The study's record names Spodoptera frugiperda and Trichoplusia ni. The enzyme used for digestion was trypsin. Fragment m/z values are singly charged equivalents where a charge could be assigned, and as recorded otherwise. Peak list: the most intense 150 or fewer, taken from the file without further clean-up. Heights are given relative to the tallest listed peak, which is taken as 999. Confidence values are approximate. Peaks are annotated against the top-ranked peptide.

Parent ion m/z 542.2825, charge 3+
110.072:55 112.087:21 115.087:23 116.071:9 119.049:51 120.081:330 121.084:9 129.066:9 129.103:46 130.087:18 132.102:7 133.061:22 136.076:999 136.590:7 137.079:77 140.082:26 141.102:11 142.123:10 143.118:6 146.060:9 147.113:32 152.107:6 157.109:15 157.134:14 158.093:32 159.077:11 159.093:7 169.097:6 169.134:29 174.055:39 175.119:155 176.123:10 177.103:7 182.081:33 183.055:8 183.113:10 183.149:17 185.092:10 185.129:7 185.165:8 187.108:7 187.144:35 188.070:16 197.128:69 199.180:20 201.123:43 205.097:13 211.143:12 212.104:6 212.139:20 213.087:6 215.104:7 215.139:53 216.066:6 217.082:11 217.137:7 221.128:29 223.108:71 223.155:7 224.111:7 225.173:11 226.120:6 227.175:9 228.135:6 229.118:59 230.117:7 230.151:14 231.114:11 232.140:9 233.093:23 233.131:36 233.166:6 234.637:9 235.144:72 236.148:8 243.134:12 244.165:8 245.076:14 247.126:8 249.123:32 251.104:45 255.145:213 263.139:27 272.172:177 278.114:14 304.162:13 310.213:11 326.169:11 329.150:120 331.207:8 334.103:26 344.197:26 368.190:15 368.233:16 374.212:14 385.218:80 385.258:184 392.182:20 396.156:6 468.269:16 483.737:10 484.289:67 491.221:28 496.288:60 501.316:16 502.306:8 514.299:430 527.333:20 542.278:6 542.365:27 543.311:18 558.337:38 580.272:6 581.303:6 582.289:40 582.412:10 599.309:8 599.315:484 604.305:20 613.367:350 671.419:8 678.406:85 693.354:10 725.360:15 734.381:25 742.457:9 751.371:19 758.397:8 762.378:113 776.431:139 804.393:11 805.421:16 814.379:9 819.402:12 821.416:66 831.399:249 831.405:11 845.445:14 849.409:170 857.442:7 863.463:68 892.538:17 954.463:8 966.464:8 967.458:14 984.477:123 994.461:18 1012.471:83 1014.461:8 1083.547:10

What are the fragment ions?
- y1+ +R, 175.119
- y2+ +P, 272.172
- y2++, 136.590
- y3+ +I, 385.258
- y4+ +E, 514.299
- y5+ +V, 613.367
- y6+ +Y, 776.431
- y7+ +S, 863.463
- b3+ +RID, 385.218
- b4+ +V, 484.289
- b5+ +D, 599.315
- b6+ +Y, 762.378
- b7+ +S, 849.409
- b8+ +Y, 1012.471
- y1-H2O+, 157.109
- y1-NH3+, 158.093
- y2-NH3+, 255.145
- y3-NH3+, 368.233
- y4-H2O+, 496.288
- y7-H2O+, 845.445
- b3-NH3+, 368.190
- b5-H2O+, 581.303
- b5-NH3+, 582.289
- b7-H2O+, 831.399
- b8-H2O+, 994.461
- a6+, 734.381
- a7+, 821.416
- a8+, 984.477
- int IP-CO, 183.149
- int DV-CO, 187.108
- int ID-CO, 201.123
- int IP, 211.143
- int DV, 215.104
- int EI-CO, 215.139
- int YS-CO, 223.108
- int ID, 229.118
- int YS-H2O, 233.093
- int YV-CO, 235.144
- int EI, 243.134
- int YS, 251.104
- int YV, 263.139
- int YVE, 392.182
- imm R-NH3, 112.087
- imm Y, 136.076
- imm Y iso1, 137.079
- y1+ iso1, 176.123
- int YS-CO iso1, 224.111
- int YV-CO iso1, 236.148

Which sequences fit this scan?
RIDVDYSYVEIPR
Reliability: 99%
Close rivals: n/a